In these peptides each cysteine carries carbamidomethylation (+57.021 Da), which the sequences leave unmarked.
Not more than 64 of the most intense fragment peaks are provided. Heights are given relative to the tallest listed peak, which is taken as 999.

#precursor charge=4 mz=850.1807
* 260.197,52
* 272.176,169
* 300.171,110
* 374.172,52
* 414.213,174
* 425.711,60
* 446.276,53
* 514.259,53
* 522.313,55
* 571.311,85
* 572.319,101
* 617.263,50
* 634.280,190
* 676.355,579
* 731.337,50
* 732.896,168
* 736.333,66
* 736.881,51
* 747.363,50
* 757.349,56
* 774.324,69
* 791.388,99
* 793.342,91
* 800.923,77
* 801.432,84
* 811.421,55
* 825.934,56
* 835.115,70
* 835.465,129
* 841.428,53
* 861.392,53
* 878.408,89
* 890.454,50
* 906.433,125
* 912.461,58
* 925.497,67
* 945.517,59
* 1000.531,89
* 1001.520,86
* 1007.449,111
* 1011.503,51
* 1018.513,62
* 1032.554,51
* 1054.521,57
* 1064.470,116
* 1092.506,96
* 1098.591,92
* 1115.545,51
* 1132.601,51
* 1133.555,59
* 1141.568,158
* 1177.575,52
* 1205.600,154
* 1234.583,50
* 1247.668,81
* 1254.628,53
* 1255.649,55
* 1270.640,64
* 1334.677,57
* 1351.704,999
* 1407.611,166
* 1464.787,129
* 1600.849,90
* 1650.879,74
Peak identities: {"y(2) +IK": 260.197, "y(3) +W": 446.276, "y(7)": 925.497, "y(8) +E": 1054.521, "y(9) +S": 1141.568, "y(11) +PL": 1351.704, "y(11)^2+": 676.355, "y(12) +I": 1464.787, "y(12)^2+": 732.896, "y(13) +W": 1650.879, "y(13)^2+": 825.934, "b(5)": 634.280, "b(6) +P": 731.337, "b(7) +F": 878.408, "b(8) +E": 1007.449, "b(9) +G": 1064.470, "b(12) +LDD": 1407.611, "y(11)-NH3": 1334.677, "b(3)-NH3": 374.172, "b(5)-NH3": 617.263, "b(7)-NH3": 861.392, "internal LW-CO": 272.176, "internal LW": 300.171, "internal NLW": 414.213}
Possible sequences:
- FDKENPFEGLDDINLWIPLSENHDIWIK (confident, 99%)
Mods: none
Precursor error: +8.0 ppm
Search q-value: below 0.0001
Protein match: Serine-protein kinase ATM (ATM, Q13315)
Organism: Homo sapiens
Observed mass: 3396.694 Da
Order not fixed by the main ion series: F1-N5, L10-D12, I13-L15, P18-L19, N22-I25, I27-K28

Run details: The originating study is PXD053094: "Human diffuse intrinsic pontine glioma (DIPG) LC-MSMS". This one is from Homo sapiens. The proteins had been digested by trypsin. Instrument: Q Exactive HF, HCD.